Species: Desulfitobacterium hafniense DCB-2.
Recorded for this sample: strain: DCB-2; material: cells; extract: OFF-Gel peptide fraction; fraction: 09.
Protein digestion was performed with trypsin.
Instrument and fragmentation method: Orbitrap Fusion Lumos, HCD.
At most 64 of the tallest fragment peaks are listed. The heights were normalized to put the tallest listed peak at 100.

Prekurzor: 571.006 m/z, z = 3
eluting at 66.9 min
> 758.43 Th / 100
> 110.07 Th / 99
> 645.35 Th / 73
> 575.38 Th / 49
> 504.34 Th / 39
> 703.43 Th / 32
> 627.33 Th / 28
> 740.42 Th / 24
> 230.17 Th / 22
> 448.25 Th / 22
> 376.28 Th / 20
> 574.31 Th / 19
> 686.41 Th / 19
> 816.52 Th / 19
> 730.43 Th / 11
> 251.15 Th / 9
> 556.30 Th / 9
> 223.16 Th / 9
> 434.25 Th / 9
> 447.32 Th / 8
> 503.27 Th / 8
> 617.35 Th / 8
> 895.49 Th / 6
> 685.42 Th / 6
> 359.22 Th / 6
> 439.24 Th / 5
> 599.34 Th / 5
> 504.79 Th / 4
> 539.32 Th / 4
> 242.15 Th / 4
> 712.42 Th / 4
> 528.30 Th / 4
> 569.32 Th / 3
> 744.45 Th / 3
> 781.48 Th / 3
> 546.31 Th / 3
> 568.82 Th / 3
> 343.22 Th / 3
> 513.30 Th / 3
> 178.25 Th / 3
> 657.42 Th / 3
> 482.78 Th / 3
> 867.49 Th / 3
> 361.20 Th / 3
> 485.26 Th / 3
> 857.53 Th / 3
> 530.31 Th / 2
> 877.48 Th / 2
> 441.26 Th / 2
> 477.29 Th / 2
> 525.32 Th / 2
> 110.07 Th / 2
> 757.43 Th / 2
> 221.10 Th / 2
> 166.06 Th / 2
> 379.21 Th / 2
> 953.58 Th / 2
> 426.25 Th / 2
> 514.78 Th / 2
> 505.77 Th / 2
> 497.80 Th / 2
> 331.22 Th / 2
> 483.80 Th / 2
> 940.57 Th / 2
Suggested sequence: no reliable match
Precursor neutral mass: 1709.996 Da